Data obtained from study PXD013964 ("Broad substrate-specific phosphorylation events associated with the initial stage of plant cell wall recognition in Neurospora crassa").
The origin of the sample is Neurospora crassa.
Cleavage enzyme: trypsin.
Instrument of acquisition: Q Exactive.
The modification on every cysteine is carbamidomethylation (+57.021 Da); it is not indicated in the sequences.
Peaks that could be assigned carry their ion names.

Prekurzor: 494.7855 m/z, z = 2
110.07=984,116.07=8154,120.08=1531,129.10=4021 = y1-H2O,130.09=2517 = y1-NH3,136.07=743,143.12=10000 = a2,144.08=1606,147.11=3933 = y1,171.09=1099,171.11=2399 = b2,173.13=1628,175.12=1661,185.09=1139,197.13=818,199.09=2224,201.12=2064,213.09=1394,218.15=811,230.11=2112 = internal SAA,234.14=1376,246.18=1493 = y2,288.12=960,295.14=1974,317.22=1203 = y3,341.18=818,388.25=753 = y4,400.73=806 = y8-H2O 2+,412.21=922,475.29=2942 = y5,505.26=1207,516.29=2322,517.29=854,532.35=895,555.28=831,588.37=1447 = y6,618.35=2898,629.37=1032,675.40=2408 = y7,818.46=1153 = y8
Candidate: GLE(+14.02)SISAAVK [0.90]
PTMs: methylation on E3
Calculated mass: 987.5601 Da
Error: -3.7 ppm
Matched intensity: 47%
Cleavages seen: 8 of 9
Protein: Dihydrolipoyllysine-residue acetyltransferase component of pyruvate dehydrogenase complex, mitochondrial (mrp-3, P20285)
Position in protein: 340-349
Species: Neurospora crassa
Order taken from the database: G1-L2